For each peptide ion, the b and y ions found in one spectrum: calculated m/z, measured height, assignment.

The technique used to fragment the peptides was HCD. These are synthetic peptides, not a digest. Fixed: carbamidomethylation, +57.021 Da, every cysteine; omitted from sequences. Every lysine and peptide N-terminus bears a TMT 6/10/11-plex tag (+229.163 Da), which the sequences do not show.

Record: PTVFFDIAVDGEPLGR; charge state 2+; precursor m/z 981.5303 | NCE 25
175.119;6.00 (y1) / 232.140;4.00 (y2) / 428.271;13.00 (b2) / 442.277;46.00 (y4) / 527.339;32.01 (b3) / 628.341;100.00 (y6) / 674.407;12.00 (b4) / 743.368;7.00 (y7) /
821.476;7.00 (b5) / 842.437;4.00 (y8) / 913.474;5.00 (y9) / 936.503;30.00 (b6) / 1026.558;24.00 (y10) / 1049.587;7.00 (b7) / 1120.624;3.00 (b8) / 1334.719;11.00 (b10) /
1435.722;3.00 (y13)

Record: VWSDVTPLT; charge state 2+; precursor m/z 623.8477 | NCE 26
233.150;2.00 (y2) / 329.239;1.00 (b1) / 330.202;33.01 (y3) / 431.250;3.00 (y4) / 515.318;1.00 (b2) / 602.350;1.00 (b3) / 717.377;10.00 (b4) / 816.445;18.01 (b5) /
917.493;100.00 (b6) / 1127.630;2.00 (b8)

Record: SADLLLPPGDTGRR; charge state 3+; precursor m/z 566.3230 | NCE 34
175.119;10.00 (y1) / 245.148;18.99 (y4++) / 317.202;1.00 (b1) / 331.172;1.00 (y6++) / 379.699;16.00 (y7++) / 388.242;2.00 (y3) / 428.225;100.00 (y8++) / 484.767;8.00 (y9++) /
489.289;8.00 (y4) / 503.266;22.00 (b3) / 597.851;7.00 (y11++) / 616.350;45.00 (b4) / 661.338;3.00 (y6) / 729.434;64.01 (b5) / 758.390;15.00 (y7) / 761.925;2.00 (b13++) /
842.518;28.00 (b6) / 855.443;16.00 (y8)

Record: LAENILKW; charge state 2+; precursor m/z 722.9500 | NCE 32
205.097;4.00 (y1) / 343.254;48.00 (b1) / 414.291;27.00 (b2) / 543.334;30.00 (b3) / 562.355;34.01 (y2) / 620.905;100.00 (b7++) / 657.377;35.01 (b4) / 675.439;33.01 (y3) /
770.461;36.01 (b5) / 788.523;11.00 (y4) / 883.545;27.00 (b6) / 902.566;21.00 (y5) / 1031.609;15.00 (y6) / 1102.646;37.01 (y7)